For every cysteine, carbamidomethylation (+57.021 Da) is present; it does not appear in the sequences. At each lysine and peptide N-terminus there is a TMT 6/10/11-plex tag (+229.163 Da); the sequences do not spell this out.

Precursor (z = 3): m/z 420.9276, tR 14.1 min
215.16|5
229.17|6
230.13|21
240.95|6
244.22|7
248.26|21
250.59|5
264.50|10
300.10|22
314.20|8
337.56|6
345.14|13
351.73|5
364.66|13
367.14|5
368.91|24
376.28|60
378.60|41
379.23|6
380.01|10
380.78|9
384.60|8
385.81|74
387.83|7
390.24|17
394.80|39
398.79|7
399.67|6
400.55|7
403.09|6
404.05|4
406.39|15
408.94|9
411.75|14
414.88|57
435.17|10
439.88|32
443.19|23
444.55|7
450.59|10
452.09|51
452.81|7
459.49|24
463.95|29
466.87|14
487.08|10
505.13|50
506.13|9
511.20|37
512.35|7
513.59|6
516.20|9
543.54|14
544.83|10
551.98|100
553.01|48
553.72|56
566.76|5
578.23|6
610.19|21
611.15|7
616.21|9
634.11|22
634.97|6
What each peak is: y1 +K at 376.28; y2 +E at 505.13; y3 +E at 634.11; y4 2+ +V at 367.14; b3 2+ +RAA at 264.50; b4 2+ +V at 314.20; b5 2+ +E at 378.60; b6 2+ +E at 443.19; y3-H2O at 616.21; parent-H2O 3+ at 414.88; y2 isotope at 506.13; y3 isotope at 634.97
Assignment: RAAVEEK
Match confidence: 85%
Runners-up: LGRAEEK (10%)
The evidence is split between these peptides.
Modified residues: only the fixed ones
Chemical formula: C49[13C]8H99N13[15N]2O16
Theoretical neutral mass: 1259.7603 Da
Mass error: +0.5 ppm
Share of listed intensity explained: 25%
Backbone bonds with an ion: 4 of 6
Observed mass: 1259.761 Da
Order taken from the database: R1-A3

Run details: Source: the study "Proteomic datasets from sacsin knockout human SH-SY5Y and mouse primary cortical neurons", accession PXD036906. Taxonomy: Mus musculus. The peptides result from digestion with trypsin. Frag. method: CID. Fragment tolerance: 0.5 m/z.